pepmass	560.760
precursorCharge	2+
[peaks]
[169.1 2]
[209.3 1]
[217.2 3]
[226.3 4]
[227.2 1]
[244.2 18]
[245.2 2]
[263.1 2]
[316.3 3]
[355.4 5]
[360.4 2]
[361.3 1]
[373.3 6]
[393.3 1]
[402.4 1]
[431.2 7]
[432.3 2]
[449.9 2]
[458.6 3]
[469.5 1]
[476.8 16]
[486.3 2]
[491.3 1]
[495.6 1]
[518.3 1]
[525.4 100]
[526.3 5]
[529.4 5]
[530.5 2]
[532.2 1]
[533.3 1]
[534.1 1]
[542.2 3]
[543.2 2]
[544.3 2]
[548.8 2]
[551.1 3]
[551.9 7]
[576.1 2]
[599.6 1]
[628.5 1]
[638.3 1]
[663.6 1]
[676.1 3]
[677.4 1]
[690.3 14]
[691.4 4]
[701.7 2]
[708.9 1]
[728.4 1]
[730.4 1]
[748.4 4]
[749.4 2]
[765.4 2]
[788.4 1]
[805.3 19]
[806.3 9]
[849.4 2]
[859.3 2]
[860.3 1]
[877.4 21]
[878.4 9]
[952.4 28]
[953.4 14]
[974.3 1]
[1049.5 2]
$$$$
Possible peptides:
* APFDMWEPK 99%
Calculated monoisotopic mass: 1119.5059 Da
Matched intensity: 79%
Cleavages seen: 6 of 8
Order not fixed by the main ion series: M5-W6, P8-K9
Assignments:
- 525.4: y8²⁺
- 952.4: y7
- 877.4: b7
- 805.3: y6
- 244.2: y2
- 476.8: y7²⁺
- 690.3: y5
- 953.4: y7 iso1
- 878.4: b7 iso1
- 806.3: y6 iso1
- 551.9: precursor-H2O²⁺
- 431.2: b4
- 373.3: y3
- 748.4: b6
- 691.4: y5 iso1
- 226.3: y2-H2O
- 316.3: b3
- 542.2: y4-NH3
- 749.4: b6 iso1
- 544.3: b5-H2O
- 859.3: b7-H2O
- 432.3: b4 iso1
- 860.3: b7-H2O iso1

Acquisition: Organisms in this study: Bathymodiolus thermophilus and Bathymodiolus azoricus. The sample: material: gill tissue. Digestion of the proteins employed trypsin. The fragment scans are low resolution (about ±0.5 m/z).